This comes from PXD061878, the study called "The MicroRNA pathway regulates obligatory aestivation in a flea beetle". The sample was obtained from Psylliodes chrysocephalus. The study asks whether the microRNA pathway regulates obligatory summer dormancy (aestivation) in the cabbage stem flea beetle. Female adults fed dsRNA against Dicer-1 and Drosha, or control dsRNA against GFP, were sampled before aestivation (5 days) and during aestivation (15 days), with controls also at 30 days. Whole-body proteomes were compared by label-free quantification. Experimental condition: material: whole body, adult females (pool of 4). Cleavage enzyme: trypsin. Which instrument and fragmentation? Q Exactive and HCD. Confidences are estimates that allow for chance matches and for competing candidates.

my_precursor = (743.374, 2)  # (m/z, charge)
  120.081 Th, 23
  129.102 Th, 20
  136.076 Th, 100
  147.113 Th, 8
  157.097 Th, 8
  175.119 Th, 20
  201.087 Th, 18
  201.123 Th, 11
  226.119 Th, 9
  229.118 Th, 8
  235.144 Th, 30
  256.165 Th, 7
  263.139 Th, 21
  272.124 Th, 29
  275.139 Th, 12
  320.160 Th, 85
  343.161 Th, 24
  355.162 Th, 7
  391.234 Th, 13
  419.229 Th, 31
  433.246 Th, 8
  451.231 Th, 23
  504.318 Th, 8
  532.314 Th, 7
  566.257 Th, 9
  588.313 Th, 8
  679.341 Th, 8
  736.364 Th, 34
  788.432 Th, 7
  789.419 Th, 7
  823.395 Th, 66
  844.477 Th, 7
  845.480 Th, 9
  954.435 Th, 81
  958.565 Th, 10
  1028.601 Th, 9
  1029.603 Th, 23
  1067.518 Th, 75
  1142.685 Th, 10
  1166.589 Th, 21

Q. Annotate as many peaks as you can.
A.
| m/z | ion |
|---|---|
| 120.08 | imm. F |
| 129.10 | a2 |
| 136.08 | imm. Y |
| 157.10 | b2 |
| 175.12 | y1 |
| 201.12 | LD-CO internal |
| 229.12 | LD internal |
| 235.14 | VY-CO internal |
| 263.14 | VY internal |
| 320.16 | b3 |
| 391.23 | a4 |
| 419.23 | b4 |
| 451.23 | y3 |
| 504.32 | a5 |
| 532.31 | b5 |
| 566.26 | y4 |
| 679.34 | y5 |
| 736.36 | y6 |
| 823.40 | y7 |
| 954.44 | y8 |
| 1067.52 | y9 |
| 1166.59 | y10 |

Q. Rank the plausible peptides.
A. GVYVLMSGLDFER (confidence 0.99)
Looks chimeric with: AEAAIAIEVGEALVK, 2+, precursor 742.42. Ions: y1 147.11, b2 201.09, b3 272.12, b4 343.16, y8 844.48, y10 1028.60